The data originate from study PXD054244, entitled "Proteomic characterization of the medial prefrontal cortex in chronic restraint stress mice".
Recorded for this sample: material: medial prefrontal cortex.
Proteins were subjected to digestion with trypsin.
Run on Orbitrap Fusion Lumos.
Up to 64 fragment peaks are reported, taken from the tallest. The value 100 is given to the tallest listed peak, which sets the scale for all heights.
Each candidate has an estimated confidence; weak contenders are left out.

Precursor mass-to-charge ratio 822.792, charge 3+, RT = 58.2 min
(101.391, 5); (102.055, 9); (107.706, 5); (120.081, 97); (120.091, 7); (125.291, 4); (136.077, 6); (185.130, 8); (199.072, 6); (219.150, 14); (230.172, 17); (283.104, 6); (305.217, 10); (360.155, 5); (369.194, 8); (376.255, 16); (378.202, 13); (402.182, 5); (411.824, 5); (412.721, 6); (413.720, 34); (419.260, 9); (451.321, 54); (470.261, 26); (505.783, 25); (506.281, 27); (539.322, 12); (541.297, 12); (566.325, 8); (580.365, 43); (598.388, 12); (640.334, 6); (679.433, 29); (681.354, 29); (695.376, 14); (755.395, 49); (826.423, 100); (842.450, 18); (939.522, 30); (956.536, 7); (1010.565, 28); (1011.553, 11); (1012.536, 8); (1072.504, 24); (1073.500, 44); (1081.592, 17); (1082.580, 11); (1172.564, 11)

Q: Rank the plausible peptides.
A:
1) [TMTpro]-AYSEALAAFGNGALFVEK[TMTpro] [99%]

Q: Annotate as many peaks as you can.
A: y1 (451.321), y2 (580.365), y3 (679.433), b1 (376.255), b2 (539.322), b4 (755.395), b5 (826.423), b6 (939.522), b7 (1010.565), b8 (1081.592), int. AL (185.130), imm. E (102.055), imm. F (120.081), imm. Y (136.077), tag ion (305.217)